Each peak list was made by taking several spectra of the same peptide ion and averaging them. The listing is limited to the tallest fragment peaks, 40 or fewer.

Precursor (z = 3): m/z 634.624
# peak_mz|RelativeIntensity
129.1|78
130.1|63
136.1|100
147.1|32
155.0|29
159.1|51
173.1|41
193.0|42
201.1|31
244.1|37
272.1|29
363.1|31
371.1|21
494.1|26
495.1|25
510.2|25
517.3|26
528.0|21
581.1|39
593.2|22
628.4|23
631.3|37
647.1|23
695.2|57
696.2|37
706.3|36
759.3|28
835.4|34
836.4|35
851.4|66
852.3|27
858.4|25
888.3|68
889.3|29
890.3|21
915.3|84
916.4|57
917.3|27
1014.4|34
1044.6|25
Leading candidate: IKESDWEVGYNAM(+15.99)TDK (confidence 0.99)
Formula: C82H124N20O30S
Cleavages seen: 9 of 15
Residues the ladder does not order: I1-W6, T14-D15
Identified fragments: 147.1 is y1 +K; 363.1 is y3 +TD; 510.2 is y4 +M(+15.99); 581.1 is y5 +A; 695.2 is y6 +N; 858.4 is y7 +Y; 915.3 is y8 +G; 1014.4 is y9 +V; 759.3 is b6; 888.3 is b7 +E; 494.1 is b8²⁺ +V; 1044.6 is b9 +G; 129.1 is y1-H2O; 371.1 is b3 or b6-H2O²⁺; 136.1 is immonium Y; 159.1 is immonium W; 889.3 is b7 13C; 916.4 is y8 13C

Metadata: The sample analysed here came from Zea mays. Note that fragmentation was by HCD. The fragment scans are low resolution (about ±0.5 m/z).